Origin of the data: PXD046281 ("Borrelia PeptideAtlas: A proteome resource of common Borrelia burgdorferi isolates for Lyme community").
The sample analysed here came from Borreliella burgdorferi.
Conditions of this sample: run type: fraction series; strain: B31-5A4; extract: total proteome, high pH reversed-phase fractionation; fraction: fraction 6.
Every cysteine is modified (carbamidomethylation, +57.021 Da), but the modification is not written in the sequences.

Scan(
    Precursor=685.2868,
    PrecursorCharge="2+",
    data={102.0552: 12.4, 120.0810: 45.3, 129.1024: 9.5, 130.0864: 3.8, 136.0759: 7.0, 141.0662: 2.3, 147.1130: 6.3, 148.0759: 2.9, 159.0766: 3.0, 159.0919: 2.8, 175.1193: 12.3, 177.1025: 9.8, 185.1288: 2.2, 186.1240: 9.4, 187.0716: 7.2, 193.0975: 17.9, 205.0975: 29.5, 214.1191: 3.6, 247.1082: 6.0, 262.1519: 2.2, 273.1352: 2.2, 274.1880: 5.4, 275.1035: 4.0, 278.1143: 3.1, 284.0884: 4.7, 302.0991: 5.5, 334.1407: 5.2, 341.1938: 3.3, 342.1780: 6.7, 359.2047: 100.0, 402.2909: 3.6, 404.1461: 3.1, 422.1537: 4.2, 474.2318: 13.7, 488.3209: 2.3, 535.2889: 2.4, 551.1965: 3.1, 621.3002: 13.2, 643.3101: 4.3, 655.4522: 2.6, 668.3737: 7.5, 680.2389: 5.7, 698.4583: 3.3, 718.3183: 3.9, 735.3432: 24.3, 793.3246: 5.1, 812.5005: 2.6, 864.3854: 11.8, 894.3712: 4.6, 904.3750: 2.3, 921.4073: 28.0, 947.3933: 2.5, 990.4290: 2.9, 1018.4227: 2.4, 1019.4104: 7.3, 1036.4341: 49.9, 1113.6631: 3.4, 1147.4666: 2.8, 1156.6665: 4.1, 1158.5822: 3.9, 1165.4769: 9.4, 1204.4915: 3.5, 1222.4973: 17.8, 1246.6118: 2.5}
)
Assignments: immonium E = 102.0552 | immonium F = 120.0810 | int(GE-CO) = 159.0766 | y1 = 175.1193 | a2 = 177.1025 | int(GE) = 187.0716 | b2 = 205.0975 | y2 = 262.1519 | int(GEN[+0.9840]-H2O) = 284.0884 | int(GEN[+0.9840]) = 302.0991 | b3 = 334.1407 | y3-H2O = 341.1938 | y3-NH3 = 342.1780 | y3 = 359.2047 | y4 = 474.2318 | y5 = 621.3002 | y6-NH3 = 718.3183 | y6 = 735.3432 | y7 = 864.3854 | y8-NH3 = 904.3750 | y8 = 921.4073 | y9-H2O = 1018.4227 | y9-NH3 = 1019.4104 | y9 = 1036.4341 | y10-H2O = 1147.4666 | y10 = 1165.4769 | y11-H2O = 1204.4915 | y11 = 1222.4973
Candidate peptides:
#1 FGEN[+0.9840]GENFDPSR (prob. 99%)
PTMs: deamidation on N4
Formula: C58H80N16O23
Calculated monoisotopic mass: 1368.5582 Da
Mass error: +0.6 ppm
Backbone bonds with an ion: 11 of 11
Precursor neutral mass: 1368.559 Da